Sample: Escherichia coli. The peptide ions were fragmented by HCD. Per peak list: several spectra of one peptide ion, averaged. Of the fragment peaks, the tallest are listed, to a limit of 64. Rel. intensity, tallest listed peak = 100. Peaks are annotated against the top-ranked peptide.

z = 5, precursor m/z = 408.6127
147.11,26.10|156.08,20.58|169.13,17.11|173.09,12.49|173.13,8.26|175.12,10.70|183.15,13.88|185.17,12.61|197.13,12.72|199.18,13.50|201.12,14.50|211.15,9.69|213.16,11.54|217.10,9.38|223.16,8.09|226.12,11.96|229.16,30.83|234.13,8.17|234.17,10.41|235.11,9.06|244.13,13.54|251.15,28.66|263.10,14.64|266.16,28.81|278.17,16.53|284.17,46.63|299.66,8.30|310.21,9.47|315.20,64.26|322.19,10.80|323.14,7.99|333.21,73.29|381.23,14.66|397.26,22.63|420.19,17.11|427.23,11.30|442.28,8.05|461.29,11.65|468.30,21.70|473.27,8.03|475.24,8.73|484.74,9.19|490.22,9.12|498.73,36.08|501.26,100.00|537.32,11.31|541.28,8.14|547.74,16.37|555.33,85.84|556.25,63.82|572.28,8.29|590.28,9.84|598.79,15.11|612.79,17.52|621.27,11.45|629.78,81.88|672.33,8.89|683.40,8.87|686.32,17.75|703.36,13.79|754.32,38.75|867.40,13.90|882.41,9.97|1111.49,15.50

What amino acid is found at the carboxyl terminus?
Lysine, written K.

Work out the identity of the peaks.
147.11 (y1+) | 284.17 (y2+) | 397.26 (y3+) | 468.30 (y4+) | 555.33 (y5+) | 278.17 (y5++) | 263.10 (b2+) | 629.78 (b10++) | 420.19 (b10+++) | 686.32 (b11++) | 266.16 (y2-H2O+) | 537.32 (y5-H2O+) | 621.27 (b10-NH3++) | 235.11 (a2+) | 322.19 (internal-ALH)

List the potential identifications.
FDNKGDRFYDLISALHK
Conf.: 0.99

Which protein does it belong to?
Replication-associated recombination protein A (rarA, P0AAZ4), residues 248 to 264.

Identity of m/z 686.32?
The ion b11++ gives the peak at m/z 686.32; it corresponds to the first 11 residues (FDNKGDRFYDL), charge 2+.

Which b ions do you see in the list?
b2, b10 and b11.

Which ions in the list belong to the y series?
y1, y2, y3, y4 and y5.